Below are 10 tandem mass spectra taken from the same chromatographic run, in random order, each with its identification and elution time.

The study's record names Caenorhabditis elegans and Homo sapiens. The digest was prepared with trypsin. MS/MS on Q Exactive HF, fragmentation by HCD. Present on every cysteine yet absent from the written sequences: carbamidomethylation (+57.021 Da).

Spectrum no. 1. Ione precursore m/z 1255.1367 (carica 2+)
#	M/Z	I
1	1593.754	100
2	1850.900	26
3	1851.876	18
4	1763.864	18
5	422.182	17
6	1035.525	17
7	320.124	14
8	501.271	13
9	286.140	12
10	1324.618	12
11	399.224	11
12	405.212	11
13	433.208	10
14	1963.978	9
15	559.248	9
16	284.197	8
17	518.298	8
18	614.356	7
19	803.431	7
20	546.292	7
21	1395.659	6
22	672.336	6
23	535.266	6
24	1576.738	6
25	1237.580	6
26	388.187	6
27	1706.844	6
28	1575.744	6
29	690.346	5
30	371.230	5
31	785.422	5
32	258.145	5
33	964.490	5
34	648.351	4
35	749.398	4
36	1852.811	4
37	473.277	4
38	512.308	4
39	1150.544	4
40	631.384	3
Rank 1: FDGLLLSGLPTASSDASQTLISCR (secure, 99%)
Assignments: 258.145 (internal-LSG), 284.197 (internal-GLL), 286.140 (internal-DGL), 320.124 (b3), 371.230 (internal-LLSG), 399.224 (internal-DGLL), 405.212 (a4), 422.182 (y3), 433.208 (b4), 518.298 (a5), 535.266 (y4), 546.292 (b5), 648.351 (y5), 749.398 (y6), 785.422 (b8-H2O), 803.431 (b8), 964.490 (y8), 1035.525 (y9), 1150.544 (y10), 1237.580 (y11), 1324.618 (y12), 1395.659 (y13), 1575.744 (y15-H2O), 1576.738 (y15-NH3), 1593.754 (y15), 1706.844 (y16), 1763.864 (y17), 1850.900 (y18), 1963.978 (y19)
tR = 142.5 min

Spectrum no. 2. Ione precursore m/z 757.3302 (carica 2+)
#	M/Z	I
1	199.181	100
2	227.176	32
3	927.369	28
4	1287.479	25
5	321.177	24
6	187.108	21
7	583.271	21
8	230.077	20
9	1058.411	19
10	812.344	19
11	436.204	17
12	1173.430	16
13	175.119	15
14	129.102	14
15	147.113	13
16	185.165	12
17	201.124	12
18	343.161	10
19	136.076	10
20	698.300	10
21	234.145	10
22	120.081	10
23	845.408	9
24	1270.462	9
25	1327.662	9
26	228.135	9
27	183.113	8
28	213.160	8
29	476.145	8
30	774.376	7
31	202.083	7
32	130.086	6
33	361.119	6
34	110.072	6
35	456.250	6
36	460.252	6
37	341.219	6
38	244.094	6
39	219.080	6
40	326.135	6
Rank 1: LLNDMDNDFDSSK (secure, 99%)
Assignments: 120.081 (imm(F)), 129.102 (y1-H2O), 130.086 (y1-NH3), 147.113 (y1), 199.181 (a2), 202.083 (internal-ND-CO), 227.176 (b2), 228.135 (internal-LN), 230.077 (internal-ND), 234.145 (y2), 321.177 (y3), 341.219 (b3), 343.161 (internal-LND), 361.119 (internal-NDM), 436.204 (y4), 456.250 (b4), 476.145 (internal-NDMD), 583.271 (y5), 698.300 (y6), 812.344 (y7), 927.369 (y8), 1058.411 (y9), 1173.430 (y10), 1270.462 (y11-NH3), 1287.479 (y11)
tR = 84.2 min

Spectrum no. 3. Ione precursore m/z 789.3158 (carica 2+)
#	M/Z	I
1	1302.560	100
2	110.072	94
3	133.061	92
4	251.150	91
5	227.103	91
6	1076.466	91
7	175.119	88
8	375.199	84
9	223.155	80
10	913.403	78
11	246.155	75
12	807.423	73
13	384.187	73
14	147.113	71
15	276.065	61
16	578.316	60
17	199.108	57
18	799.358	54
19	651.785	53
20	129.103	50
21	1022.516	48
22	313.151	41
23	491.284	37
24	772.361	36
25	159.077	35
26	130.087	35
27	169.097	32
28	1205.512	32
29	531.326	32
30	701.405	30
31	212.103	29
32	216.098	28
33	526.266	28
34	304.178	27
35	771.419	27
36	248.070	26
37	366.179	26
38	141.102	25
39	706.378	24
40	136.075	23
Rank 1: DCPEYNGSETSYR (secure, 99%)
Assignments: 136.075 (imm(Y)), 175.119 (y1), 248.070 (a2), 276.065 (b2), 526.266 (y4), 651.785 (y11^2), 799.358 (y7), 913.403 (y8), 1076.466 (y9), 1205.512 (y10), 1302.560 (y11)
tR = 43.9 min

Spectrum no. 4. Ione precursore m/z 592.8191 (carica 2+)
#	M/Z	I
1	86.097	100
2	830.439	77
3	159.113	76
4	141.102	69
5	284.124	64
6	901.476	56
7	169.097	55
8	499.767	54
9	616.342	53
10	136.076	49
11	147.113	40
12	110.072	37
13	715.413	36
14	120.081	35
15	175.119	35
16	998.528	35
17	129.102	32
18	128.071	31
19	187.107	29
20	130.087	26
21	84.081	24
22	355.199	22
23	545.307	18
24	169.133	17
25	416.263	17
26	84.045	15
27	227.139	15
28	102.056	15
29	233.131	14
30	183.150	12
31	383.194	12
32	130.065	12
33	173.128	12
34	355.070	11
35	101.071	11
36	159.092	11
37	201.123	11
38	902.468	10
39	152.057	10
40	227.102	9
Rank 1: SVPADVAELQR (secure, 99%)
Assignments: 84.045 (imm(E-H2O)), 86.097 (imm(L/I)), 101.071 (imm(Q)), 102.056 (imm(E)), 159.113 (a2), 169.097 (b2-H2O), 175.119 (y1), 187.107 (b2), 284.124 (internal-PAD), 355.199 (b4), 383.194 (internal-VPAD), 416.263 (y3), 499.767 (y9^2), 545.307 (y4), 616.342 (y5), 715.413 (y6), 830.439 (y7), 901.476 (y8), 998.528 (y9)
tR = 73.5 min

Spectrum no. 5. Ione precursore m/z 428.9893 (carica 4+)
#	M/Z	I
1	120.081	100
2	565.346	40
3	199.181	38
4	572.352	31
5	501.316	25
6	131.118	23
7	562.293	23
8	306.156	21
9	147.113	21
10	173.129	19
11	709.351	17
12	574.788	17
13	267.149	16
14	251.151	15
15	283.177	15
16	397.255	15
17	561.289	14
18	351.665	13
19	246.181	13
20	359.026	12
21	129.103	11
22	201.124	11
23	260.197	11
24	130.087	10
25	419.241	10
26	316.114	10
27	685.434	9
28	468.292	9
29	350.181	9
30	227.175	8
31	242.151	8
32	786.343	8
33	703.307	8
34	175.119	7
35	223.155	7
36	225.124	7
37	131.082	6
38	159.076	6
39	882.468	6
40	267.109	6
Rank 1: ILQPIHEDTTPAHLK (secure, 99%)
Assignments: 129.103 (y1-H2O), 130.087 (y1-NH3), 147.113 (y1), 199.181 (a2), 227.175 (b2), 260.197 (y2), 283.177 (y5^2), 306.156 (internal-PAH), 397.255 (y3), 419.241 (internal-PAHL), 468.292 (y4), 565.346 (y5), 574.788 (y10^2), 882.468 (y8)
tR = 65.4 min

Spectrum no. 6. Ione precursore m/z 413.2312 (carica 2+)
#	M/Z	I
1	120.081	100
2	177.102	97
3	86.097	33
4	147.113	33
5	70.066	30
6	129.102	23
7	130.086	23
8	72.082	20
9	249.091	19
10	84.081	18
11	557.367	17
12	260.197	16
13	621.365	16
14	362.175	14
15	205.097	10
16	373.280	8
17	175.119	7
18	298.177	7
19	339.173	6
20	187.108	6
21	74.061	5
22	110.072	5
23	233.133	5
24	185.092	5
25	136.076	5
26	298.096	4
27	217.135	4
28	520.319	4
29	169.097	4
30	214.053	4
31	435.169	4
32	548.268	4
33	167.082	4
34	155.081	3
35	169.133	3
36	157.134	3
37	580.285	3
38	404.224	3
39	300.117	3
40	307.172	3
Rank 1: GFTM[Oxidation]ILK (secure, 99%)
Assignments: 74.061 (imm(T)), 84.081 (imm(K-NH3)), 86.097 (imm(L/I)), 120.081 (imm(F)), 129.102 (y1-H2O), 130.086 (y1-NH3), 147.113 (y1), 177.102 (a2), 205.097 (b2), 249.091 (internal-TM[Oxidation]), 260.197 (y2), 362.175 (internal-TM[Oxidation]I), 373.280 (y3), 404.224 (precursor-H2O^2), 435.169 (b4-H2O), 520.319 (y4), 557.367 (y5-CH4SO), 621.365 (y5)
tR = 76.2 min

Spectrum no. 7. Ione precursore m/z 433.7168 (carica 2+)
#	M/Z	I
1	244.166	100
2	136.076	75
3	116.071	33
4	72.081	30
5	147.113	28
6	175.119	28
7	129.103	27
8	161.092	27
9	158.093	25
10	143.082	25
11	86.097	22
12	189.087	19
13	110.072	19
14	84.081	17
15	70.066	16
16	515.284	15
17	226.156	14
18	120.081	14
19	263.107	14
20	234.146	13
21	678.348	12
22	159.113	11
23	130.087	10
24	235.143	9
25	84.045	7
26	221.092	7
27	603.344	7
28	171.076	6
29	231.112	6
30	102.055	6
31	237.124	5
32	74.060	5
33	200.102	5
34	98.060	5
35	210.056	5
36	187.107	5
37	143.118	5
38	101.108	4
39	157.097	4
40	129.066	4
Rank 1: STYGVDPK (secure, 98%)
Assignments: 70.066 (imm(P)), 72.081 (imm(V)), 74.060 (imm(T)), 84.081 (imm(K-NH3)), 101.108 (imm(K)), 129.103 (y1-H2O), 130.087 (y1-NH3), 136.076 (imm(Y)), 147.113 (y1), 157.097 (internal-GV), 161.092 (a2), 171.076 (b2-H2O), 189.087 (b2), 221.092 (internal-YG), 226.156 (y2-H2O), 244.166 (y2), 515.284 (y5), 678.348 (y6)
tR = 27.1 min

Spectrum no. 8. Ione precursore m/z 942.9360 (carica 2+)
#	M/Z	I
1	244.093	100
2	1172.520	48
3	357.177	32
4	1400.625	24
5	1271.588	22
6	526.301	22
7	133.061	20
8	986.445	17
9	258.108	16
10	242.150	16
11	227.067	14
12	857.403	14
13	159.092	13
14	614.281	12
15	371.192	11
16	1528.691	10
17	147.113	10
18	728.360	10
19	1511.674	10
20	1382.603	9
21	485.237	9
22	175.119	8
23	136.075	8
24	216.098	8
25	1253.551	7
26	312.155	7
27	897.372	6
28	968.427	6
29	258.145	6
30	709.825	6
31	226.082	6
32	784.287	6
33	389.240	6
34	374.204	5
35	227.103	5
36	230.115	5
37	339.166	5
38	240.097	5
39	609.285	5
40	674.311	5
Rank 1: DQLQEVWEESDHLEK (secure, 99%)
Assignments: 147.113 (y1), 159.092 (imm(W)), 216.098 (a2), 226.082 (b2-H2O), 227.067 (b2-NH3), 230.115 (internal-QE-CO), 240.097 (internal-QE-H2O), 242.150 (internal-QL), 244.093 (b2), 258.108 (internal-QE), 258.145 (y2-H2O), 339.166 (b3-H2O), 357.177 (b3), 371.192 (internal-LQE), 389.240 (y3), 485.237 (b4), 526.301 (y4), 614.281 (b5), 728.360 (y6), 857.403 (y7), 968.427 (y8-H2O), 986.445 (y8), 1172.520 (y9), 1271.588 (y10), 1400.625 (y11), 1511.674 (y12-NH3), 1528.691 (y12)
tR = 111.7 min

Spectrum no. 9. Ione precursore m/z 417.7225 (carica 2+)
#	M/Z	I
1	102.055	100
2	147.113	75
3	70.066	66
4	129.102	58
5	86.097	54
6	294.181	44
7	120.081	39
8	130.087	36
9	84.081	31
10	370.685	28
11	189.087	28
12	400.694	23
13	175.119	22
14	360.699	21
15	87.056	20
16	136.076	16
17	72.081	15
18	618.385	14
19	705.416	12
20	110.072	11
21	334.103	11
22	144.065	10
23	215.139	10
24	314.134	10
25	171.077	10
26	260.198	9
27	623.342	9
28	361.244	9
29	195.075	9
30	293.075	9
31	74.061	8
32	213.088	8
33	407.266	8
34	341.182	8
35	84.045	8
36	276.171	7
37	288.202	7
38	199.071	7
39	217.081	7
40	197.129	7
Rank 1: NPDTIFK (probable, 95%)
Assignments: 70.066 (imm(P)), 74.061 (imm(T)), 84.081 (imm(K-NH3)), 86.097 (imm(L/I)), 87.056 (a1), 120.081 (imm(F)), 129.102 (y1-H2O), 130.087 (y1-NH3), 147.113 (y1), 189.087 (internal-DT-CO), 195.075 (b2-NH3), 197.129 (internal-TI-H2O), 199.071 (internal-DT-H2O), 213.088 (internal-PD), 215.139 (internal-TI), 217.081 (internal-DT), 276.171 (y2-H2O), 294.181 (y2), 314.134 (internal-PDT), 360.699 (y6^2), 407.266 (y3), 623.342 (y5)
tR = 50.8 min

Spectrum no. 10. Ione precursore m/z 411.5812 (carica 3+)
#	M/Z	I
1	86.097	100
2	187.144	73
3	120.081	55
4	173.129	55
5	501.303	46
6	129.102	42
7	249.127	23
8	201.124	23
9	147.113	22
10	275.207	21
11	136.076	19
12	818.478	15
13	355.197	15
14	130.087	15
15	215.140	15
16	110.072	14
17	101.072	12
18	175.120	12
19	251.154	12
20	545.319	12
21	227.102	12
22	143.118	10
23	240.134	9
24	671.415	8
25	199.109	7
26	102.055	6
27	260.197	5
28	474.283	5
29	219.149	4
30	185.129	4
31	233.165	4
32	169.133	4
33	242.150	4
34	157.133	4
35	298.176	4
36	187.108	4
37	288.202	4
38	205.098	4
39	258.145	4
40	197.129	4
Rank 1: TLTVFGIPEKK (secure, 99%)
Assignments: 86.097 (imm(L/I)), 102.055 (imm(E)), 120.081 (imm(F)), 129.102 (y1-H2O), 130.087 (y1-NH3), 147.113 (y1), 173.129 (internal-TV-CO), 187.144 (a2), 197.129 (b2-H2O), 199.109 (internal-PE-CO), 201.124 (internal-TV), 205.098 (internal-FG), 215.140 (b2), 227.102 (internal-PE), 240.134 (internal-EK-H2O), 242.150 (y4-H2O^2), 251.154 (y4^2), 258.145 (internal-EK), 275.207 (y2), 298.176 (b3-H2O), 355.197 (internal-PEK), 501.303 (y4), 671.415 (y6), 818.478 (y7)
tR = 93.2 min